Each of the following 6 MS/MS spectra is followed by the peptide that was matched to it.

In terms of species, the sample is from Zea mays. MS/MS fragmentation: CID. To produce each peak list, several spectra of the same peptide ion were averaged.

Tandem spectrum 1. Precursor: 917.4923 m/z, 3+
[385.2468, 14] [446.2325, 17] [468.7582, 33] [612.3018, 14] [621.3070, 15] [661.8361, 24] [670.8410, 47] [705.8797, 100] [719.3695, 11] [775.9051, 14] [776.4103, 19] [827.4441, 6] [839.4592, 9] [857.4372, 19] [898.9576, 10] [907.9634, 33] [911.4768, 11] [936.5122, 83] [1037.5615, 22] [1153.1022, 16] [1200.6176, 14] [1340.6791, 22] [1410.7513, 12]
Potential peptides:
* AGAVFPQRPESTVPIYTPPQTQPLR | probable
Calculated mass: 2749.4551 Da | Matched intensity: 100%
Fragment ions: 385.2468 (y3), 839.4592 (y7), 936.5122 (y8), 468.7582 (y8^2+), 1037.5615 (y9), 1200.6176 (y10), 1410.7513 (y12), 705.8797 (y12^2+), 1153.1022 (y20^2+), 446.2325 (b5), 827.4441 (b8), 621.3070 (b12^2+), 1340.6791 (b13), 670.8410 (b13^2+), 719.3695 (b14^2+), 775.9051 (b15^2+), 857.4372 (b16^2+), 907.9634 (b17^2+), 612.3018 (b12-H2O^2+), 661.8361 (b13-H2O^2+), 898.9576 (b17-H2O^2+), 911.4768 (precursor-H2O^3+), 776.4103 (b15^2+ 13C)

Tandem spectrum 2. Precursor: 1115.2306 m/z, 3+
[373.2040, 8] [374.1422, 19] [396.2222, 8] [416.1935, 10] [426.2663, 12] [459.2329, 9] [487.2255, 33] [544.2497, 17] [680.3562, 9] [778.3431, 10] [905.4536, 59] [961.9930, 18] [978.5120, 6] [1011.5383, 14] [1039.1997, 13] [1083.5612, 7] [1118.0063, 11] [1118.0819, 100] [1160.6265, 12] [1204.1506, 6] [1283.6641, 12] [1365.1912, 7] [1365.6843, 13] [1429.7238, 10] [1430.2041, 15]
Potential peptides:
* AC(+57.02)AALGAYC(+57.02)SSVITAVTAQNTVGVQGIHAVPEK | probable
Calculated mass: 3342.6700 Da | Matched intensity: 35%
Fragment ions: 373.2040 (y3), 680.3562 (y6), 978.5120 (y9), 1283.6641 (y25^2+), 1365.1912 (y26^2+), 374.1422 (b4), 487.2255 (b5), 544.2497 (b6), 778.3431 (b8), 459.2329 (a5), 416.1935 (int(C(+57.02)AAL)), 1365.6843 (y26^2+ 13C)

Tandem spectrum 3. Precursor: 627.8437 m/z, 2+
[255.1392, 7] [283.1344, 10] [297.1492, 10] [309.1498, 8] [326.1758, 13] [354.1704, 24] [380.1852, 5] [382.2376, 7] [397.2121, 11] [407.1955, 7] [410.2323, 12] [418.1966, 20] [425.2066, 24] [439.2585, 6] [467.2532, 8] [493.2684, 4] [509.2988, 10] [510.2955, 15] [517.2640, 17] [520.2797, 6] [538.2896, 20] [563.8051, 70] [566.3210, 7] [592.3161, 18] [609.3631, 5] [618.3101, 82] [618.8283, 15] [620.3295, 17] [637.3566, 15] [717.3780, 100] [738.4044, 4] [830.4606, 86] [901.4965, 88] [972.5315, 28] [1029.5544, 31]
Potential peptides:
* AGPGAALVTVGEGR | confident
Calculated mass: 1253.6728 Da | Matched intensity: 92%
Fragment ions: 418.1966 (y4), 517.2640 (y5), 618.3101 (y6), 717.3780 (y7), 830.4606 (y8), 901.4965 (y9), 972.5315 (y10), 1029.5544 (y11), 563.8051 (y12^2+), 592.3161 (y13^2+), 283.1344 (b4), 354.1704 (b5), 425.2066 (b6), 538.2896 (b7), 637.3566 (b8), 738.4044 (b9), 407.1955 (b6-H2O), 520.2797 (b7-H2O), 255.1392 (a4), 326.1758 (a5), 397.2121 (a6), 510.2955 (a7), 609.3631 (a8), 618.8283 (precursor-H2O^2+), 297.1492 (int(PGAA)), 410.2323 (int(PGAAL)), 509.2988 (int(PGAALV))

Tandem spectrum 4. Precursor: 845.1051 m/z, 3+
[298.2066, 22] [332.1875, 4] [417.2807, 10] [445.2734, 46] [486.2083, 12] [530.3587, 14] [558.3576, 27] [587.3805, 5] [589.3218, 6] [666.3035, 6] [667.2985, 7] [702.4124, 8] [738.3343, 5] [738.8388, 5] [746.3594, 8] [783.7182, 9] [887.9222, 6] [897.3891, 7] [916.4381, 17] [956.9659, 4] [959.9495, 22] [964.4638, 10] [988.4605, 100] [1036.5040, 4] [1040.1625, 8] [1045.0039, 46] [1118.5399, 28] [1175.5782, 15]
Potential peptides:
* ALLFLGSGSVIHSM(+15.99)EPLVGYSPDK | probable
Calculated mass: 2532.2934 Da | Matched intensity: 83%
Fragment ions: 666.3035 (y6), 738.3343 (y13^2+), 887.9222 (y16^2+), 916.4381 (y17^2+), 959.9495 (y18^2+), 988.4605 (y19^2+), 1045.0039 (y20^2+), 1118.5399 (y21^2+), 783.7182 (y22^3+), 298.2066 (b3), 445.2734 (b4), 558.3576 (b5), 702.4124 (b7), 1036.5040 (y20-NH3^2+), 589.3218 (b12-H2O^2+), 417.2807 (a4), 530.3587 (a5), 738.8388 (y13^2+ 13C)

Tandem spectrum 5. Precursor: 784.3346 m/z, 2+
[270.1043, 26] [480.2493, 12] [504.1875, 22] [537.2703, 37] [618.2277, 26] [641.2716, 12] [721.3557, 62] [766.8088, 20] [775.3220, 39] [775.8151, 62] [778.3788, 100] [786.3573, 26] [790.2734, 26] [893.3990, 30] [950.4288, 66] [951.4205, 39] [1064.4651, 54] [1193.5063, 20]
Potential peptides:
* ASESENGDGPSGGFTR | confident
Calculated mass: 1566.6546 Da | Matched intensity: 91%
Fragment ions: 480.2493 (y4), 537.2703 (y5), 721.3557 (y7), 778.3788 (y8), 893.3990 (y9), 950.4288 (y10), 1064.4651 (y11), 1193.5063 (y12), 504.1875 (b5), 618.2277 (b6), 790.2734 (b8), 270.1043 (b3-H2O), 775.3220 (precursor-H2O^2+), 775.8151 (precursor-NH3^2+), 951.4205 (y10 13C)

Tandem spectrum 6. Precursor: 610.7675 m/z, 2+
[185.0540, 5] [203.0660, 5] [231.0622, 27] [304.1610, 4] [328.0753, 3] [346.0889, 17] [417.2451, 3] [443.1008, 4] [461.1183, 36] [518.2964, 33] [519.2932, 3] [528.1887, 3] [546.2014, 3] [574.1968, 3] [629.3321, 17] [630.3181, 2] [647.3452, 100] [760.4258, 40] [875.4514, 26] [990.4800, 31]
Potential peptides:
* DDDDIETLER | confident
Calculated mass: 1219.5204 Da | Matched intensity: 98%
Fragment ions: 304.1610 (y2), 417.2451 (y3), 518.2964 (y4), 647.3452 (y5), 760.4258 (y6), 875.4514 (y7), 990.4800 (y8), 231.0622 (b2), 346.0889 (b3), 461.1183 (b4), 574.1968 (b5), 629.3321 (y5-H2O), 630.3181 (y5-NH3), 328.0753 (b3-H2O), 443.1008 (b4-H2O), 203.0660 (a2), 546.2014 (a5), 519.2932 (y4 13C)